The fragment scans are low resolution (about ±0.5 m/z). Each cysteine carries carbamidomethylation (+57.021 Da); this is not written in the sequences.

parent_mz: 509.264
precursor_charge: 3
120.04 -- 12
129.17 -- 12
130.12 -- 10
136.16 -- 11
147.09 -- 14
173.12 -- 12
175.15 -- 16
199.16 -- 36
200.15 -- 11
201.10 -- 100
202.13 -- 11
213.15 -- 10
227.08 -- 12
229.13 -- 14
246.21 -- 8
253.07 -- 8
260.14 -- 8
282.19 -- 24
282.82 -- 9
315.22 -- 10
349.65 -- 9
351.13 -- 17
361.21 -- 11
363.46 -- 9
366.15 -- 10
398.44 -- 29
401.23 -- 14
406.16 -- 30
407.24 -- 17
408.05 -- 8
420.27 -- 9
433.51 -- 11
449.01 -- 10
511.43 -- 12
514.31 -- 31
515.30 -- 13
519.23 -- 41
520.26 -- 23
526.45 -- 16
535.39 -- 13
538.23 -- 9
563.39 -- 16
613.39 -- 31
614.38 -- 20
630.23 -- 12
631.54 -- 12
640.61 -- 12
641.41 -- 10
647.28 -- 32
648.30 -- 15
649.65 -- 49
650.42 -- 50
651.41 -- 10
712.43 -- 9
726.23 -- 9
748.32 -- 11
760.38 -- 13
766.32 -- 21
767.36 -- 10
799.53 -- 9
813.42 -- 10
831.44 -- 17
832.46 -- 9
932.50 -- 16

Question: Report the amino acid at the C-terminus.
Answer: Arginine (R).

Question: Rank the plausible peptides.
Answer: DIIDHTAIQLCAR 99%

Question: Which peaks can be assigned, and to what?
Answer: {"a(2)": 201.10, "y(11)^2": 649.65, "y(4)": 519.23, "y(5)": 647.28, "y(3)": 406.16, "b(7)": 766.32, "y(7)": 831.44, "y(8)": 932.50, "y(1)": 175.15, "y(5) 13C": 648.30, "y(6)": 760.38, "y(9)^2": 535.39, "b(7)-18": 748.32, "b(7) 13C": 767.36, "y(7) 13C": 832.46, "y(2)": 246.21, "y(4)^2": 260.14}

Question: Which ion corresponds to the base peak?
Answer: The peak at m/z 201.10 is assigned to a(2), which represents the first 2 residues (DI), charge 1+, minus CO.

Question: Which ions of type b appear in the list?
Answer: b7.

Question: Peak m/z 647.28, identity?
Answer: m/z 647.28 corresponds to y(5), i.e. the last 5 residues (QLCAR), charge 1+.